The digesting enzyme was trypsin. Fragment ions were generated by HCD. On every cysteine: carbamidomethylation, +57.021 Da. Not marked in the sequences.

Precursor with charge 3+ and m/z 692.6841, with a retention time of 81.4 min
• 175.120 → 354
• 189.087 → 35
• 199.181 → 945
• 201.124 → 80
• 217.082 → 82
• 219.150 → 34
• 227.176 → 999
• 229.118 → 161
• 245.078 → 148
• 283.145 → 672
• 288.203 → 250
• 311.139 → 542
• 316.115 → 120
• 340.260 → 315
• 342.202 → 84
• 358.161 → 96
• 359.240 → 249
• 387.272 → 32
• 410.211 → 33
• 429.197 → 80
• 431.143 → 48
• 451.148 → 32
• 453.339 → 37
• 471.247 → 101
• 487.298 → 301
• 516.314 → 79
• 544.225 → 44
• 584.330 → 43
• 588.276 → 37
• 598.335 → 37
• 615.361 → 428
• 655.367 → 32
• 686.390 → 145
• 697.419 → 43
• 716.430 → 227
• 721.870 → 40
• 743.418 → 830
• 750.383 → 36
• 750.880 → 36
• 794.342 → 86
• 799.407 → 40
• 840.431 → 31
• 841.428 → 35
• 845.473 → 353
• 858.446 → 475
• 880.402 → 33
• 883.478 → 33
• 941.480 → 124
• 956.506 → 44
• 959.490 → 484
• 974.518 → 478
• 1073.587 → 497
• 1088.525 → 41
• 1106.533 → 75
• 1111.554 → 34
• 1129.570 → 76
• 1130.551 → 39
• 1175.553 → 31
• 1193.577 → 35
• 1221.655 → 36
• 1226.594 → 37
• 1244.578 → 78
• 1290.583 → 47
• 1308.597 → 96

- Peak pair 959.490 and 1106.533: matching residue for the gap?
  Difference 147.043, in line with methionine (M) with oxidation (residue mass 147.035).

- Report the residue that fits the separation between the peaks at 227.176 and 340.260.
  The difference is 113.084, which corresponds to leucine or isoleucine (L/I), residue mass 113.084.

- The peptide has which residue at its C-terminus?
  It is arginine (R).

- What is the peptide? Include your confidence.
  IIILDEADSM(ox)TDGAQQALR (confidence 99%)

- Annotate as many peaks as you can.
  - 175.120: y1
- 189.087: internal-TD-CO
- 199.181: a2
- 201.124: internal-LD-CO
- 217.082: internal-TD
- 227.176: b2
- 229.118: internal-LD
- 245.078: internal-DE
- 288.203: y2
- 316.115: internal-DEA
- 340.260: b3
- 342.202: internal-ILD
- 358.161: internal-LDE
- 359.240: y3
- 429.197: internal-LDEA
- 431.143: internal-DEAD
- 451.148: internal-DSM(ox)T
- 453.339: b4
- 471.247: y9-H2O 2+
- 487.298: y4
- 588.276: y11-H2O 2+
- 598.335: y5-NH3
- 615.361: y5
- 686.390: y6
- 697.419: b6
- 743.418: y7
- 840.431: y8-H2O
- 841.428: y8-NH3
- 858.446: y8
- 883.478: b8
- 941.480: y9-H2O
- 959.490: y9
- 1088.525: y10-H2O
- 1106.533: y10
- 1175.553: y11-H2O
- 1290.583: y12-H2O
- 1308.597: y12

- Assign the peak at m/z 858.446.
  It is y8 at m/z 858.446: the last 8 residues (DGAQQALR), charge 1+.

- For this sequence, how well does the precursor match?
  From the calculated m/z, 692.6808, an error of +4.8 ppm follows.

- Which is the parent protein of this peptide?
  Replication factor C subunit 2 (RFC2, P35250), residues 137 to 155.